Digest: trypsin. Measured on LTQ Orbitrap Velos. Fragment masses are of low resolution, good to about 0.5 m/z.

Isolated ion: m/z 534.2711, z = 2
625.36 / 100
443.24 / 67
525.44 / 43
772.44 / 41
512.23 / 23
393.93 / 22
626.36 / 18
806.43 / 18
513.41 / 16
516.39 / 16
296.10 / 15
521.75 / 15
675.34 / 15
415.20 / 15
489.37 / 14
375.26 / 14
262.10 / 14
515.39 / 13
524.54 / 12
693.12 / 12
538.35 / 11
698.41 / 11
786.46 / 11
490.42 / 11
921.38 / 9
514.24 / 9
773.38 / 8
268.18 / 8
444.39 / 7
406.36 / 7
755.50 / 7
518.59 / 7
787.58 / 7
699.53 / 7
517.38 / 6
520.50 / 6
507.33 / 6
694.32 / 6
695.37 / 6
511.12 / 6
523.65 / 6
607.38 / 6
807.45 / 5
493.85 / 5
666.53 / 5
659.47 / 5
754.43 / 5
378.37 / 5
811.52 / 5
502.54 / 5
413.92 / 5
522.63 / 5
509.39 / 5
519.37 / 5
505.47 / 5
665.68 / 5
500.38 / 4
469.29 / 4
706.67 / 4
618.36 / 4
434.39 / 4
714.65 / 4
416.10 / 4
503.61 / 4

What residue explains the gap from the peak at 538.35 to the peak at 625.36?
A residue mass of 87.03, that of serine (S), matches the observed gap of 87.01.

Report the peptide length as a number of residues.
9 amino acid residues.

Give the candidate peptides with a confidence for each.
[Gln->pyro-Glu]-QAIFSYLDK (confidence 0.99)

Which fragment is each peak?
262.10 = y_2, 268.18 = a_3, 296.10 = b_3, 375.26 = y_3, 415.20 = a_4, 443.24 = b_4, 444.39 = b_4 M+1, 512.23 = b_5-H2O, 525.44 = p-H2O++, 538.35 = y_4, 607.38 = y_5-H2O, 625.36 = y_5, 626.36 = y_5 M+1, 675.34 = b_6-H2O, 754.43 = y_6-H2O, 772.44 = y_6, 773.38 = y_6 M+1, 806.43 = b_7, 807.45 = b_7 M+1, 921.38 = b_8

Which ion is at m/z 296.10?
The ion at m/z 296.10 is b_3, corresponding to the first 3 residues (QAI), charge 1+.

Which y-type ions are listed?
y2, y3, y4, y5 and y6.